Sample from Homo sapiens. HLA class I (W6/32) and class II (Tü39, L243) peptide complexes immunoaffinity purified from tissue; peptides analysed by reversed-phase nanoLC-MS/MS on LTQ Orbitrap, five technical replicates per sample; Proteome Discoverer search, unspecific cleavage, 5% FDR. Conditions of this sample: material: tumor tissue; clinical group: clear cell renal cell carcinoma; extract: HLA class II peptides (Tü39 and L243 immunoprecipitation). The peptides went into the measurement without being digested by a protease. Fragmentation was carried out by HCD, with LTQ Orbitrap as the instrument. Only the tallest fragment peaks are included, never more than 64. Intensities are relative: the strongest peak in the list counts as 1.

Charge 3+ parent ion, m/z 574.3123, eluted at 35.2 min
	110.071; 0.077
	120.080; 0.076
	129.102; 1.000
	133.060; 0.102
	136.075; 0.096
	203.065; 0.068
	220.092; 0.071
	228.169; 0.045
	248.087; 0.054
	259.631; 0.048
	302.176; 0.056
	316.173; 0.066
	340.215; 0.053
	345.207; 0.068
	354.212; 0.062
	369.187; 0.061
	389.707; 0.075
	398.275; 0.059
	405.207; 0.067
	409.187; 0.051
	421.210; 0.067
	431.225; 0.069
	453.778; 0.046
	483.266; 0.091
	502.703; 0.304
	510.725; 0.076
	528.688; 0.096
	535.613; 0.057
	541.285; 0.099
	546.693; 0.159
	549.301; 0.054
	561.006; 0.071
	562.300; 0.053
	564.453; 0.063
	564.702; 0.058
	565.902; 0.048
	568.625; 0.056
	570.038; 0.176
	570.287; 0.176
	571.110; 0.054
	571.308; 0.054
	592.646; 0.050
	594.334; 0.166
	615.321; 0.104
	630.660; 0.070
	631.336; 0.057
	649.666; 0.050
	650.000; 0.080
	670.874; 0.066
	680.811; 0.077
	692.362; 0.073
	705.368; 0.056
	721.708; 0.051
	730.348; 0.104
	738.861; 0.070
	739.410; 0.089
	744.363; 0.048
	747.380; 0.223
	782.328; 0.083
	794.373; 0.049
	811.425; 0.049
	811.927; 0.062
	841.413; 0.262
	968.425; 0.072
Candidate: VKGIKVQSVDKQYND (90%)
Chemical formula: C75H125N21O25; Bond coverage: 6 of 14; Taxon: Homo sapiens; Observed mass: 1719.915 Da
Peak labels: y13++ at 747.38, y14+++ at 541.29, imm. Y at 136.08, y6 at 782.33, y8 at 968.43, y13-NH3++ at 738.86, y14++ isotope at 811.93, b4 at 398.28, y2 at 248.09, y14++ at 811.43, b2 at 228.17